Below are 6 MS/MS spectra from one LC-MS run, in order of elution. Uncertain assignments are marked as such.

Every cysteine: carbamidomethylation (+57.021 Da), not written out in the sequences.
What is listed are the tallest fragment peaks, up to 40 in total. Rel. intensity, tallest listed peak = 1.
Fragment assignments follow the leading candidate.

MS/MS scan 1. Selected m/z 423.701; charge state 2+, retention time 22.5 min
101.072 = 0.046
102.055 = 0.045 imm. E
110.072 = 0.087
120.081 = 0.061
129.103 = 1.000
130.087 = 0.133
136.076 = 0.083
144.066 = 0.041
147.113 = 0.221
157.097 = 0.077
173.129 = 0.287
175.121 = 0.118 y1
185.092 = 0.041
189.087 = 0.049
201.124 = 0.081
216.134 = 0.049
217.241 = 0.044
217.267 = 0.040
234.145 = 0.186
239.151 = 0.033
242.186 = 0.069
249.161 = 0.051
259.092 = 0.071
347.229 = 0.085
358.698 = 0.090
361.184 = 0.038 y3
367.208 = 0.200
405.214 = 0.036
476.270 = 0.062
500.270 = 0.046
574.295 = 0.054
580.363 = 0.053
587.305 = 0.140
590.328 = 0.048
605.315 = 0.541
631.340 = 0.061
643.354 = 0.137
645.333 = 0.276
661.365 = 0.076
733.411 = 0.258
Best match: (ac)-KDEAGER (0.80) / K(ac)DEAGER (0.05)
Localization is not certain.
Protein match: Polyamine-modulated factor 1-binding protein 1 (PMFBP1, Q8TBY8) | Observed mass: 845.387 Da

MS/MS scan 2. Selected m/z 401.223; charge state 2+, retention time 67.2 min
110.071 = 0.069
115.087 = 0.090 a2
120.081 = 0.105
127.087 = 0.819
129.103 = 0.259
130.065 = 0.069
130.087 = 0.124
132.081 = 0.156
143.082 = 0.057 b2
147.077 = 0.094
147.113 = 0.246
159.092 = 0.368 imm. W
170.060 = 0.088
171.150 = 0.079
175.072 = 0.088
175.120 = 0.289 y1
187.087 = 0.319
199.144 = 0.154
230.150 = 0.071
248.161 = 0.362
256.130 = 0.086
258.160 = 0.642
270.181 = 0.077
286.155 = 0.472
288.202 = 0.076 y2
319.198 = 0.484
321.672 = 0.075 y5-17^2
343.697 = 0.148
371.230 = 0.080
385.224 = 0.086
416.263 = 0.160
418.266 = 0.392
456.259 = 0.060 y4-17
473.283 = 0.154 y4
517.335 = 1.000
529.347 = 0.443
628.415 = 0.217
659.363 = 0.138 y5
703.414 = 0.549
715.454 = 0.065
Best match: AAWNALR (0.90)
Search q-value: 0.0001 | Protein match: Optic atrophy 3 protein (OPA3, Q9H6K4) | Observed mass: 800.431 Da
Probable co-eluting peptide: VWVVATK, 2+, precursor 401.75. Ions: y1 147.113, y2 248.161, b2 286.155, y3 319.198, b3 385.224, y4 418.266, y5 517.335, y6 703.414

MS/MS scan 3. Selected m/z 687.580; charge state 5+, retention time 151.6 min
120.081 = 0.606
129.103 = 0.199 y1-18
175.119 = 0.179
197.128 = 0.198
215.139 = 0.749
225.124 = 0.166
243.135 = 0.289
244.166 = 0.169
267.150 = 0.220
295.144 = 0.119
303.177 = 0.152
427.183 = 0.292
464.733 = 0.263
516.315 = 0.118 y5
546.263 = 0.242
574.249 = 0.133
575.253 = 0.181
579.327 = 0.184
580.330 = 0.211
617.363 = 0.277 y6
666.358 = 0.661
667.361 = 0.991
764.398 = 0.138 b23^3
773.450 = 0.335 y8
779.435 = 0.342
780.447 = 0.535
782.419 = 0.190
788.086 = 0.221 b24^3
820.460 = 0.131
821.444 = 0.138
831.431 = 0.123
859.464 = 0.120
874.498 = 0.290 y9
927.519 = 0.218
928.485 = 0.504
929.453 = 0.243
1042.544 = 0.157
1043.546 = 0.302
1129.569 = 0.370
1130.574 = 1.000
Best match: EGVVHGVATVAEKTKEQVTNVGGAVVTGVTAVAQK (0.60)
Observed mass: 3432.864 Da

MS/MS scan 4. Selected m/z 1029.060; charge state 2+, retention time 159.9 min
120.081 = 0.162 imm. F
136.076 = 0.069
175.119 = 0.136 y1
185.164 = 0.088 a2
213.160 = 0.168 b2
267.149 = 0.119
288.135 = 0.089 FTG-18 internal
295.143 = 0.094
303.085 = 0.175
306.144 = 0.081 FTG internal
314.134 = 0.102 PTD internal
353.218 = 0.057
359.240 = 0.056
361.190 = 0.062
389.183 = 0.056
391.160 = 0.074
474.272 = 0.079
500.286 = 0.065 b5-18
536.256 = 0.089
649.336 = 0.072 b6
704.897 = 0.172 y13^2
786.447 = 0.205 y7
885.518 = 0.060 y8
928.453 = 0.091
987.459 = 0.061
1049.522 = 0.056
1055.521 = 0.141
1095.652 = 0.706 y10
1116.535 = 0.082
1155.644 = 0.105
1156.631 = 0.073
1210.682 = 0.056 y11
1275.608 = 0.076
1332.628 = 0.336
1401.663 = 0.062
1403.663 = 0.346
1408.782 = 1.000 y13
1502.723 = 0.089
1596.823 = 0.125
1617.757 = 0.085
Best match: VIFTGMPTDPLVGEQVVVR (0.90)
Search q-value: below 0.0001 | Protein match: Myotubularin-related protein 5 (SBF1, O95248) | Observed mass: 2056.105 Da

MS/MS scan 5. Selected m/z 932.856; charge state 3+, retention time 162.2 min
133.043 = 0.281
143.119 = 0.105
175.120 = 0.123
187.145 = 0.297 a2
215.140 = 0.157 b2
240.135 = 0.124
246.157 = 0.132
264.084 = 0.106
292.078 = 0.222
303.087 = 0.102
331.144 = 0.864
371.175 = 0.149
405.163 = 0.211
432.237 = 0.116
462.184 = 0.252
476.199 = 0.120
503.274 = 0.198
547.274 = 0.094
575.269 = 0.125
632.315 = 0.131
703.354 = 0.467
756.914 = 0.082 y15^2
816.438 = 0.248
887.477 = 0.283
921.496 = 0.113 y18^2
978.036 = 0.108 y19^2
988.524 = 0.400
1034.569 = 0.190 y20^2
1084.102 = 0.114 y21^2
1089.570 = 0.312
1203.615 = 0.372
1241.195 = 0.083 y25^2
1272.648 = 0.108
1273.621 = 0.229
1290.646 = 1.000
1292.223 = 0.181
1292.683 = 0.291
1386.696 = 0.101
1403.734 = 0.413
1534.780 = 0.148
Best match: TLTGGSLVLLTLDARPAGAAQLTVNSEK (0.90)
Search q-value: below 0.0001 | Protein match: AP-3 complex subunit beta-2 (AP3B2, Q13367) | Observed mass: 2795.546 Da
Probable co-eluting peptide: AVCMLSNTTAIAEAWAR, 2+, precursor 932.96. Ions: y1 175.120, y2 246.157, b3 331.144, y3 432.237, b4 462.184, y4 503.274, b5 575.269, y5 632.315, y6 703.354, y7 816.438, y8 887.477, y9 988.524, y10 1089.570, y11 1203.615, y12 1290.646, y13 1403.734, y14 1534.780

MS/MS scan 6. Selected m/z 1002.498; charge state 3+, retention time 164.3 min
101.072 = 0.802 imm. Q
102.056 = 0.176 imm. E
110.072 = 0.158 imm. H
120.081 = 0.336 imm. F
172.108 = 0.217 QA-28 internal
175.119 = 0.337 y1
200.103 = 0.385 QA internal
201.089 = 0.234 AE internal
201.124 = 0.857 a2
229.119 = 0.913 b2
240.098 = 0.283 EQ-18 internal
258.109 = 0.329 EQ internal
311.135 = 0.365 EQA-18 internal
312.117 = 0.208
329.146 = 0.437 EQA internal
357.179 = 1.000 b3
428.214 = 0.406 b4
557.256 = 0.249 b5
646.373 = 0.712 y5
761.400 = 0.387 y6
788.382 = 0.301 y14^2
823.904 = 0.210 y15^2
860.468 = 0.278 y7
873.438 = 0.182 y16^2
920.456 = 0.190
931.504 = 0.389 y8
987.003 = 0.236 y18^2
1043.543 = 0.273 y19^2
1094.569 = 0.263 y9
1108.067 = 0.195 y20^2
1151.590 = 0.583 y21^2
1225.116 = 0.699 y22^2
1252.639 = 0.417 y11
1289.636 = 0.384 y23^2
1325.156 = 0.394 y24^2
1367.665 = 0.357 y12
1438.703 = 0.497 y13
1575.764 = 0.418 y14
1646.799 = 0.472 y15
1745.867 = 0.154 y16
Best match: VEQAEFSELNLVAHADGTYAVDMQVLR (0.99)
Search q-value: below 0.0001 | Protein match: Synapsin-2 (SYN2, Q92777) | Observed mass: 3004.472 Da

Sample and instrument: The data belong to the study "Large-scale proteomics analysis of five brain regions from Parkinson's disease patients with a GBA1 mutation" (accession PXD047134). The biological source of the sample is Homo sapiens. Sample conditions: material: brain tissue; clinical group: idiopathic Parkinson's disease. The proteins were cleaved with trypsin. The instrument in this experiment was Q Exactive HF; ions were fragmented by HCD.